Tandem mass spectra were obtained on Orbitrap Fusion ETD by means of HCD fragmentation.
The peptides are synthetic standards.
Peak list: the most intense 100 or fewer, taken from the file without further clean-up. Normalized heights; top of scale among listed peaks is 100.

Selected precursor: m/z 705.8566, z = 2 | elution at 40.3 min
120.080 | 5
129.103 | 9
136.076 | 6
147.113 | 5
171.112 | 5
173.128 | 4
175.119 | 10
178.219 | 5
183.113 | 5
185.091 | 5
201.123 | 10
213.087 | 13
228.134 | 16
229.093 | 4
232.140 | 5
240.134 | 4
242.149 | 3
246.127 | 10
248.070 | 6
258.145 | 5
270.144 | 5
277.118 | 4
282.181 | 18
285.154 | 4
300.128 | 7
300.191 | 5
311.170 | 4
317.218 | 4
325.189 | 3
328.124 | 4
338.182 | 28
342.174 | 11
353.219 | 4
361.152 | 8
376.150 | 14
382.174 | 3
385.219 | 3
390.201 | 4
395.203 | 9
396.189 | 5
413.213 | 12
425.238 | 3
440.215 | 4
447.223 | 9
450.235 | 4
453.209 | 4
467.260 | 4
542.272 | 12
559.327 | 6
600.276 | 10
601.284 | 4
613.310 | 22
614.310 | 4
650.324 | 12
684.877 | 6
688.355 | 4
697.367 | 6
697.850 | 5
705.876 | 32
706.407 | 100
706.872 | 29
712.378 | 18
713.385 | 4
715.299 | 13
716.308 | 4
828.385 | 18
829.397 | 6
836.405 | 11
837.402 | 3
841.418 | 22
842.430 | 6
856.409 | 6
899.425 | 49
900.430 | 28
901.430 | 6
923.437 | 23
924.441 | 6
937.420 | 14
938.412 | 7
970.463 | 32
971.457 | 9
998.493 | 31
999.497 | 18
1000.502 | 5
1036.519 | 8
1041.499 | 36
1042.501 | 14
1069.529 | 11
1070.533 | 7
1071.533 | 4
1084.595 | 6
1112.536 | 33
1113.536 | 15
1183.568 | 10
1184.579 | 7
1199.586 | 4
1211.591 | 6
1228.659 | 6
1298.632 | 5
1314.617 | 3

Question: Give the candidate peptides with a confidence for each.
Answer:
#1 LNNAVALDFDYR, 99%

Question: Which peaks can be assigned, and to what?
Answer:
175.119  y1
338.182  y2
453.209  y3
600.276  y4
715.299  y5
828.385  y6
899.425  y7
998.493  y8
1069.529  y9
1183.568  y10
228.134  b2
342.174  b3
413.213  b4
395.203  b4-H2O
396.189  b4-NH3
385.219  a4
242.149  internal-AVA
285.154  internal-NAV
300.128  internal-NNA
447.223  internal-ALDF
120.080  imm. F
136.076  imm. Y
601.284  y4 isotope
716.308  y5 isotope
829.397  y6 isotope
900.430  y7 isotope
901.430  y7 2nd isotope
999.497  y8 isotope
1000.502  y8 2nd isotope
1070.533  y9 isotope
1071.533  y9 2nd isotope
1184.579  y10 isotope

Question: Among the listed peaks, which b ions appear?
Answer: b2, b3 and b4.

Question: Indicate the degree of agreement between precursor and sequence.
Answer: The deviation from the calculated m/z of 705.8542 is +3.3 ppm.

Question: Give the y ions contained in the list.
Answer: y1, y2, y3, y4, y5, y6, y7, y8, y9 and y10.

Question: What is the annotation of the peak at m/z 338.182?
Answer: m/z 338.182 is labelled y2, which refers to the last 2 residues (YR), charge 1+.